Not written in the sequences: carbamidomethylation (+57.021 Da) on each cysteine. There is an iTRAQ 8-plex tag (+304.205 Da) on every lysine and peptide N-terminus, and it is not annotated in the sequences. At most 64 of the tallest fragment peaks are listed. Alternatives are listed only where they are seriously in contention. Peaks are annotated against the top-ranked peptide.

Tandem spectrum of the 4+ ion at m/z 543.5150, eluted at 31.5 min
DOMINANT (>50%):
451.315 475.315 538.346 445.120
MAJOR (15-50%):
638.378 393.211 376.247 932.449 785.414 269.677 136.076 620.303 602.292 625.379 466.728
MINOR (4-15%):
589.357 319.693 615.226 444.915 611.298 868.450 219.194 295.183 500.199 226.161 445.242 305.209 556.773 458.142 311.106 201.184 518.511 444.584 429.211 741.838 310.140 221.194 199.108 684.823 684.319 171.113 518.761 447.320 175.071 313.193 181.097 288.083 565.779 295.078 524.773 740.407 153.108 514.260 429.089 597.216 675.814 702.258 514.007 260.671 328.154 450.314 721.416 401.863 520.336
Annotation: 136.076 [immonium Y], 171.113 [internal-PT-CO], 175.071 [internal-SS], 181.097 [internal-PT-H2O], 199.108 [internal-PT], 226.161 [y1^2], 260.671 [y2-H2O^2], 269.677 [y2^2], 288.083 [internal-GDD], 295.078 [internal-M[+15.9949]M[+15.9949]], 305.209 [whole tag], 310.140 [internal-PTE-H2O], 311.106 [internal-YM[+15.9949]], 313.193 [y3^2], 328.154 [internal-PTE], 376.247 [b1], 447.320 [a2], 451.315 [y1], 458.142 [internal-YM[+15.9949]M[+15.9949]], 475.315 [b2], 500.199 [internal-PTEGD], 520.336 [y2-H2O], 538.346 [y2], 611.298 [y9-H2O^2], 615.226 [internal-PTEGDD], 620.303 [y9^2], 625.379 [y3], 638.378 [b3], 684.823 [y10-H2O^2], 721.416 [b4-CH4SO], 740.407 [y4], 785.414 [b4], 868.450 [b5-CH4SO], 932.449 [b5]
Best match: AVYM[+15.9949]M[+15.9949]PTEGDDSSK
Match confidence: near certain
Molecular formula: C77[13C]14H147N21[15N]2O33S2
Monoisotopic mass: 2170.0383 Da
Bonds covered: 9 of 13
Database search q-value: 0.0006
Residues the ladder does not order: P6-D10

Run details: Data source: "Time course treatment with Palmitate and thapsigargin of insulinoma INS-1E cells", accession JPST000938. The sample was taken from Rattus rattus. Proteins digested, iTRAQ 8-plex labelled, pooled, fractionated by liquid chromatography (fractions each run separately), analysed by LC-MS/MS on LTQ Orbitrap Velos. Recorded for this sample: material: INS-1E insulinoma cells; strain: INS-1E. Digestion was done with trypsin. These are HCD spectra acquired on LTQ Orbitrap Velos.